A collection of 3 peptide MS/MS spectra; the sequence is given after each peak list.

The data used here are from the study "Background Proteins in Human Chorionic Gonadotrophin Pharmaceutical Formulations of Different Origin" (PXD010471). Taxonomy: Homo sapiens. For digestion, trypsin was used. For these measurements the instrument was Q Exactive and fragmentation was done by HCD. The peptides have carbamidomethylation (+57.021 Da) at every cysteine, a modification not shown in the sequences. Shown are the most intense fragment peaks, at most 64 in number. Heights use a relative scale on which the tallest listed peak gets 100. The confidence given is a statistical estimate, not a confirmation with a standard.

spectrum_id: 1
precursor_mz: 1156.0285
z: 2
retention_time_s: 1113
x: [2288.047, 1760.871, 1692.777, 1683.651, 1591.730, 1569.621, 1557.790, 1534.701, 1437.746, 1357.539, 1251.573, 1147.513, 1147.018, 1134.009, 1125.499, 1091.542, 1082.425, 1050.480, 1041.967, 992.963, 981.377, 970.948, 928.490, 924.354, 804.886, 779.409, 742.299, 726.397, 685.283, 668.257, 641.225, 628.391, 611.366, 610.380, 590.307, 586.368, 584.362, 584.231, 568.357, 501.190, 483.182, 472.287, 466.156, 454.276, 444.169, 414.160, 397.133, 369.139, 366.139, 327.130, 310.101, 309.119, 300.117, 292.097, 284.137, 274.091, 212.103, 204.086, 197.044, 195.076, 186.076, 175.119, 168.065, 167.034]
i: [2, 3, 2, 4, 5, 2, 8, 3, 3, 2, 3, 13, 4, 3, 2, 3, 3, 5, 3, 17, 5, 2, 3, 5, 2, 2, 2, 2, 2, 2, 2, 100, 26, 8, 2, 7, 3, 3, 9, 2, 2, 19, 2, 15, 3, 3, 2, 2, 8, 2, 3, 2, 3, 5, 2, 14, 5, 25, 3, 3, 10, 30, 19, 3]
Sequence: NPDSSTTGPWCYTTDPTVRR
Certainty: fairly confident
Next best: n/a
Precursor mass error: +3.9 ppm | Share of listed intensity explained: 62% | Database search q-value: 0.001
Assignments:
m/z 175.119: y1
m/z 195.076: b2-17
m/z 212.103: b2
m/z 284.137: int(PW)
m/z 300.117: int(PDS)
m/z 309.119: b3-18
m/z 310.101: b3-17
m/z 327.130: b3
m/z 397.133: b4-17
m/z 414.160: b4
m/z 444.169: int(PWC)
m/z 454.276: int(PTVR)
m/z 483.182: b5-18
m/z 501.190: b5
m/z 584.231: b6-18
m/z 610.380: y5-18
m/z 611.366: y5-17
m/z 628.391: y5
m/z 685.283: b7-18
m/z 726.397: y6-17
m/z 742.299: b8-18
m/z 804.886: y13(2+)
m/z 928.490: y8-17
m/z 992.963: y17(2+)
m/z 1041.967: y18-17(2+)
m/z 1050.480: y18(2+)
m/z 1091.542: y9-17
m/z 1147.018: prec-18(2+)
m/z 1147.513: prec-17(2+)
m/z 1251.573: y10-17
m/z 1534.701: y12-17
m/z 1591.730: y13-17
m/z 1683.651: b15
m/z 1692.777: y14-17

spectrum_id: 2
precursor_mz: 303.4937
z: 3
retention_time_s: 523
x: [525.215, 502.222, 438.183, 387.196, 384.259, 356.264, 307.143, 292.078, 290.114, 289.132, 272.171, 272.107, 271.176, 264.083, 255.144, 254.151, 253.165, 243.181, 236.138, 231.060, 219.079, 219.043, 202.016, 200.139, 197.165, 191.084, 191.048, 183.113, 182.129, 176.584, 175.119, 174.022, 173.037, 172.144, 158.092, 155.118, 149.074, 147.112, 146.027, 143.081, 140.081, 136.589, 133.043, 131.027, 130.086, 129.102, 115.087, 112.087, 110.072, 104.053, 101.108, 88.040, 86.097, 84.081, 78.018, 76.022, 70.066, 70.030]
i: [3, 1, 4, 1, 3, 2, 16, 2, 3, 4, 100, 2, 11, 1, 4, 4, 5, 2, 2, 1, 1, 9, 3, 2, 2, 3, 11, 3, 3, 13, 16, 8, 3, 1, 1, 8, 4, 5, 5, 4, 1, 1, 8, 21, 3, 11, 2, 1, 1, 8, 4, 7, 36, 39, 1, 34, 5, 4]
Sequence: KAALSMCK
Certainty: confident
Next best: n/a
Precursor mass error: -2.9 ppm | Share of listed intensity explained: 38% | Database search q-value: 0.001
Assignments:
m/z 84.081: Imm-K-17
m/z 86.097: Imm-L/I
m/z 101.108: a1
m/z 104.053: Imm-M
m/z 129.102: y1-18
m/z 130.086: y1-17
m/z 133.043: Imm-C(cam)
m/z 147.112: y1
m/z 172.144: a2
m/z 182.129: b2-18
m/z 183.113: b2-17
m/z 200.139: b2
m/z 243.181: a3
m/z 253.165: b3-18
m/z 254.151: b3-17
m/z 271.176: b3
m/z 289.132: y2-18
m/z 290.114: y2-17
m/z 307.143: y2
m/z 356.264: a4
m/z 384.259: b4
m/z 438.183: y3
m/z 525.215: y4

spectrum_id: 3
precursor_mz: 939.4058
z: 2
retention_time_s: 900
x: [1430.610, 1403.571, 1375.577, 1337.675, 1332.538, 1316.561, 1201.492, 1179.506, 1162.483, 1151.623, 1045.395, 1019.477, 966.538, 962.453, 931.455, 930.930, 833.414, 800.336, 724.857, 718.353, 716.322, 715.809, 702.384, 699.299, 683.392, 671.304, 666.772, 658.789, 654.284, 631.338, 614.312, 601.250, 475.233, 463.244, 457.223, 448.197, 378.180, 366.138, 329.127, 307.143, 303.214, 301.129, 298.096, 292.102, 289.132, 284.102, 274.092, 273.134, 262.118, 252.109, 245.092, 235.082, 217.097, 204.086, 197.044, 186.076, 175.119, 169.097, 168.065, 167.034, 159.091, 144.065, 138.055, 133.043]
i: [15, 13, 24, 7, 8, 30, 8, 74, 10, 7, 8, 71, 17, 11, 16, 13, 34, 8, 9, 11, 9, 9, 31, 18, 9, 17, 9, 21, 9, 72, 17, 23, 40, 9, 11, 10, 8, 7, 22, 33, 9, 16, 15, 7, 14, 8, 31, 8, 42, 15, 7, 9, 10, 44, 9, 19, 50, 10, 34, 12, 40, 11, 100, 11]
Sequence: FNWNHCGEMAPACKR
Certainty: confident
Next best: n/a
Precursor mass error: +2.7 ppm | Share of listed intensity explained: 54% | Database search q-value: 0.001
Assignments:
m/z 133.043: Imm-C(cam)
m/z 159.091: Imm-W
m/z 169.097: int(AP)
m/z 175.119: y1
m/z 245.092: b2-17
m/z 252.109: int(NH)
m/z 262.118: b2
m/z 273.134: int(NW-28)
m/z 289.132: int(CK)
m/z 298.096: int(HC)
m/z 301.129: int(NW)
m/z 303.214: y2
m/z 329.127: int(PAC)
m/z 448.197: b3
m/z 457.223: int(PACK)
m/z 463.244: y3
m/z 614.312: y5-17
m/z 631.338: y5
m/z 658.789: y11(2+)
m/z 671.304: a5
m/z 699.299: b5
m/z 715.809: y12(2+)
m/z 800.336: y13-17(2+)
m/z 833.414: y7
m/z 962.453: y8
m/z 1019.477: y9
m/z 1045.395: b8
m/z 1162.483: y10-17
m/z 1179.506: y10
m/z 1316.561: y11
m/z 1430.610: y12